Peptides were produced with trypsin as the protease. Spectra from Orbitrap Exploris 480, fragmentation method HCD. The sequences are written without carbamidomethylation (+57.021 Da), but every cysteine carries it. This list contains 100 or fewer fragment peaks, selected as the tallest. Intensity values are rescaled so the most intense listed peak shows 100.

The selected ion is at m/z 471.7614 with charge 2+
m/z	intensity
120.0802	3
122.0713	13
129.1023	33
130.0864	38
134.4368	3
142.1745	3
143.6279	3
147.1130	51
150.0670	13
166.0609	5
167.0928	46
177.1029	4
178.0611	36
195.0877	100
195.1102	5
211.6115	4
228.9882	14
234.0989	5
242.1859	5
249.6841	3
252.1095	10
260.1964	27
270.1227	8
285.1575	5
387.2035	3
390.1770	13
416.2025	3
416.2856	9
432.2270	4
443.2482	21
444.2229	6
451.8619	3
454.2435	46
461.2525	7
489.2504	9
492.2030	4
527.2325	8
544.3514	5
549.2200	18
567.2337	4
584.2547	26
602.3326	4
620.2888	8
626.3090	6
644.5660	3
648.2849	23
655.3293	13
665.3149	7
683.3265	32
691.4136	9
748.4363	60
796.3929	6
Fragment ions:
147.1130	y1 +K
260.1964	y2 +I
416.2856	y4 +GV
544.3514	y5 +Q
691.4136	y6 +F
748.4363	y7 +G
443.2482	y8++ +H
195.0877	b2 +GH
252.1095	b3 +G
527.2325	b5 +FQ
584.2547	b6 +G
683.3265	b7 +V
129.1023	y1-H2O
130.0864	y1-NH3
242.1859	y2-H2O
234.0989	b3-H2O
567.2337	b6-NH3
665.3149	b7-H2O
167.0928	a2
655.3293	a7
285.1575	internal QGV
390.1770	internal GFQG
432.2270	internal FQGV
120.0802	Imm-F
First choice: GHGFQGVIK, high
Error: -0.1 ppm; Backbone bonds with an ion: 8 of 8; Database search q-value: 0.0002; Observed mass: 941.508 Da